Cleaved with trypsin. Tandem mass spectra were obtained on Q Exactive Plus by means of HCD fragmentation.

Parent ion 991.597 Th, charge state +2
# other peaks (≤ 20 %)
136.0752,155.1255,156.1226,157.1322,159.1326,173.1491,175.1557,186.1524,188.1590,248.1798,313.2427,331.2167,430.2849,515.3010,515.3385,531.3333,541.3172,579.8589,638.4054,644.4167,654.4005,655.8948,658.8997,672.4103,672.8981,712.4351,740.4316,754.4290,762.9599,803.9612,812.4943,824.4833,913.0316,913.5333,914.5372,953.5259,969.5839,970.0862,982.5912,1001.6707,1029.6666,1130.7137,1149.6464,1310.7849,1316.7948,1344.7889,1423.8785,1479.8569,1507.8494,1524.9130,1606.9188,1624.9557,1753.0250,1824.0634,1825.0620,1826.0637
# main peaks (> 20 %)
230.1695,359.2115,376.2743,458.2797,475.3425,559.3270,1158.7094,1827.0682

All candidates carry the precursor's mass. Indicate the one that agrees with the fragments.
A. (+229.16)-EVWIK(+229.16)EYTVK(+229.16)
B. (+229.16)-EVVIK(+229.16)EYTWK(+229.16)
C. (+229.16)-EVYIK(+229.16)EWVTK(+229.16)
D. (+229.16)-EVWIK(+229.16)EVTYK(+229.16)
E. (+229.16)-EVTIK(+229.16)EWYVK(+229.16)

Option E.

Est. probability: 99%
Assignments:
136.0752	Y immonium
230.1695	whole tag
331.2167	a1
359.2115	b1
376.2743	y1
430.2849	a2
458.2797	b2
475.3425	y2
515.3385	b5^2
531.3333	a3
541.3172	b3-H2O
559.3270	b3
579.8589	b6^2
638.4054	y3
644.4167	a4
654.4005	b4-H2O
655.8948	y6^2
672.4103	b4
672.8981	b7^2
712.4351	y7^2
754.4290	b8^2
762.9599	y8^2
803.9612	b9^2
812.4943	y9^2
824.4833	y4
953.5259	y5
982.5912	p-H2O^2
1001.6707	a5
1029.6666	b5
1130.7137	a6
1158.7094	b6
1310.7849	y6
1316.7948	a7
1344.7889	b7
1423.8785	y7
1479.8569	a8
1507.8494	b8
1524.9130	y8
1606.9188	b9